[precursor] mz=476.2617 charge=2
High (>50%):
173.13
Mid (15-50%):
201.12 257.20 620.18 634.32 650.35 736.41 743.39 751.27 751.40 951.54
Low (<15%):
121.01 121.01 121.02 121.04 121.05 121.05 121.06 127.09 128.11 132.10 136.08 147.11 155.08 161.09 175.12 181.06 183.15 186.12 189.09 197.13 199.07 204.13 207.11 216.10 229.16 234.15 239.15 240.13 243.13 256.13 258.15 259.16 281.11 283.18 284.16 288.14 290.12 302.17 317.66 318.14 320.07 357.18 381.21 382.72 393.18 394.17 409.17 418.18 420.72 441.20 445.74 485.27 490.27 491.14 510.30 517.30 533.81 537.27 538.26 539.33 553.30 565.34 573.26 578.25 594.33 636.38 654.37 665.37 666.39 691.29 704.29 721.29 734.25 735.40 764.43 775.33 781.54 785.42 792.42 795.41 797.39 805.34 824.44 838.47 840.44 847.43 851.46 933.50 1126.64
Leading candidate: TVTPTASFK - 95%
Modified residues: none
Formula: C43H70N10O14
Precursor error: +1.6 ppm
Matched intensity: 25%
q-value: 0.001
Protein: GPI-anchor transamidase component PIGT (PIGT, Q969N2)
Position in protein: 150-158
Measured neutral mass: 950.509 Da
Order not fixed by the main ion series: T1-V2, T5-A6, S7-F8
Fragment annotation:
147.11,y1+
381.21,y3+
553.30,y5+
650.35,y6+
751.40,y7+
201.12,b2+
302.17,b3+
284.16,b3-H2O+
173.13,a2+
357.18,int. PTAS

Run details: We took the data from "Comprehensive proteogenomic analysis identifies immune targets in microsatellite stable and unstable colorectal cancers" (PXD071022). Source species: Homo sapiens. Sample conditions: material: primary tumor tissue (colon); clinical group: colorectal adenocarcinoma; extract: HLA class I peptides (W6/32 immunoprecipitation). Was there a digestion step? No, the peptides were measured without protease treatment. The peptides were measured on Orbitrap Ascend.